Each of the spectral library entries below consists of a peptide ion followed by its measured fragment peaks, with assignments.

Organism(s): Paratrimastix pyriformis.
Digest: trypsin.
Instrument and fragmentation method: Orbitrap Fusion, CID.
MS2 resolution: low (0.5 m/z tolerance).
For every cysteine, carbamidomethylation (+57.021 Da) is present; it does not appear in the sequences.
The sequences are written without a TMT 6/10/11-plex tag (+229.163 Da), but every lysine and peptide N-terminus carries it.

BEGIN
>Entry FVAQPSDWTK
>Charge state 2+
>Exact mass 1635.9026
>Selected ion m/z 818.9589
"Peak m/z","rel. int.","label"
"786.89","100",""
"1480.01","54",""
"962.66","49","y6"
"675.43","49","b4"
"810.20","43","precursor-H2O^2+"
"663.37","41","y3"
"1152.83","33",""
"1308.93","30",""
"974.64","26","b7"
"1261.90","19","b9"
"547.26","18","b3"
"376.25","17","y1"
"485.43","15",""
"1161.68","15","y8"
"1479.02","15",""
"783.57","14",""
"796.98","14",""
"386.34","14",""
"786.02","14",""
"854.61","13",""
"1482.11","13",""
"982.55","13",""
"1407.95","13",""
"377.24","13",""
"753.35","13",""
"476.23","12","b2"
"802.98","12",""
"655.39","11",""
"652.38","10",""
"542.31","10",""
"329.43","9",""
"788.18","9",""
"740.55","8",""
"1480.91","8",""
"1073.56","8","y7-NH3"
"647.38","8","a4"
"457.34","8",""
"505.22","8",""
"1260.84","7","y9"
"1132.78","7",""
"1095.81","7",""
"884.67","6",""
"965.43","6",""
"964.17","6",""
"811.49","6",""
"627.45","6",""
"985.63","6",""
"801.36","5",""
"448.20","5","a2"
"1279.76","4",""
"778.37","4","y4"
"923.62","4",""
"1090.53","4","y7"
"664.36","4","y3 isotope"
"1483.08","4",""
"230.27","4",""
"795.92","4",""
"772.37","4","b5"
"1462.90","4",""
"1251.80","4",""
"765.20","4",""
"1309.94","4",""
"564.43","3",""
"1462.06","3",""
"301.36","3",""
"649.94","3",""
"957.62","3","b7-NH3"
"755.73","3",""
"477.31","3",""
"1233.74","3",""
"651.04","3",""
"865.40","3","y5"
"1160.73","3","b8"
"645.41","3","y3-H2O"
"807.18","3",""
"1290.87","3",""
"784.65","3",""
"792.15","3",""
"359.43","3",""
"1072.52","3","y7-H2O"
"689.75","2",""
"1104.68","2",""
"797.79","2",""
"792.89","2",""
"1308.23","2",""
"1435.89","2",""
"1162.50","2","y8 isotope"
"762.40","2",""
"798.53","2",""
"739.92","2",""
"1461.05","2",""
"349.29","2","a1"
"672.34","2",""
"735.59","2",""
"1262.86","2","b9 isotope"
"656.34","2",""
"685.24","2",""
"859.42","2","b6"
"230.90","2",""
"879.01","2",""
END
Chance of being right: 0.99